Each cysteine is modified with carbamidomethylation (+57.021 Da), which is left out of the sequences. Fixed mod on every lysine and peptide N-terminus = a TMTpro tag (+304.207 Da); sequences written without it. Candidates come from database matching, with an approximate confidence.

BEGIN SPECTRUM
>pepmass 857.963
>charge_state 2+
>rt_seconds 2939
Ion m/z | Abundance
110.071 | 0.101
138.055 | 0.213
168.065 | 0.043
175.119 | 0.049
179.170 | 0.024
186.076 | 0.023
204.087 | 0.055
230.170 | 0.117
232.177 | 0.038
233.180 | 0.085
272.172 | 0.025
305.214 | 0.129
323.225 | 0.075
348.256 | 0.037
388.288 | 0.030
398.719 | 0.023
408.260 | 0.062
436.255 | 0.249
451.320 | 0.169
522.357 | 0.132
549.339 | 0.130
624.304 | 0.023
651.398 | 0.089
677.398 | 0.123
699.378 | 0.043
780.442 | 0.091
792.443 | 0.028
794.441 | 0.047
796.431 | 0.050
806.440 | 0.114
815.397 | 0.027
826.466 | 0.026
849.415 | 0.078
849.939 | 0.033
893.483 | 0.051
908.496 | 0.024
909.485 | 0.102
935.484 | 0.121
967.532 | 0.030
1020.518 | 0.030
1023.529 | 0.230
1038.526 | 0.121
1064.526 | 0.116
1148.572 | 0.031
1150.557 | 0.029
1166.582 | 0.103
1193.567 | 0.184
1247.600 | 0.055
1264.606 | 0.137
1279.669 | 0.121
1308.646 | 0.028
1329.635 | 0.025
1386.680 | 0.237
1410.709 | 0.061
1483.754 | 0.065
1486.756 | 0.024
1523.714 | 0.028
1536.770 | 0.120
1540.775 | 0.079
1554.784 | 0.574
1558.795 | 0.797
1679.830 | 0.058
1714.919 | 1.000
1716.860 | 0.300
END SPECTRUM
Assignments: 451.320 y1 +K; 522.357 y2 +A; 651.398 y3 +E; 780.442 y4 +E; 909.485 y5 +E; 1038.526 y6 +E; 1166.582 y7 +Q; 1279.669 y8 +L; 436.255 b1 +M; 549.339 b2 +L; 677.398 b3 +Q; 806.440 b4 +E; 935.484 b5 +E; 1064.526 b6 +E; 1193.567 b7 +E; 1264.606 b8 +A; 1020.518 y6-H2O; 1148.572 y7-H2O; 408.260 a1; 1714.919 precursor; 305.214 intact tag
Peptide: MLQEEEEAK [very high]
Measured neutral mass: 1713.911 Da; Residues whose order the peaks leave open: none

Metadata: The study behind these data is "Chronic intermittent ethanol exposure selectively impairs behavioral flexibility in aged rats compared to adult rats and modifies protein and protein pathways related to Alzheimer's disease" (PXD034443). Sampled organism(s): Rattus norvegicus. Sample details: material: hippocampus; time: aged (70 weeks old at start); tmt mix: ethanol gavage and water gavage rats; fraction: 16. Proteolysis was carried out with trypsin. Spectra were acquired on Q Exactive HF.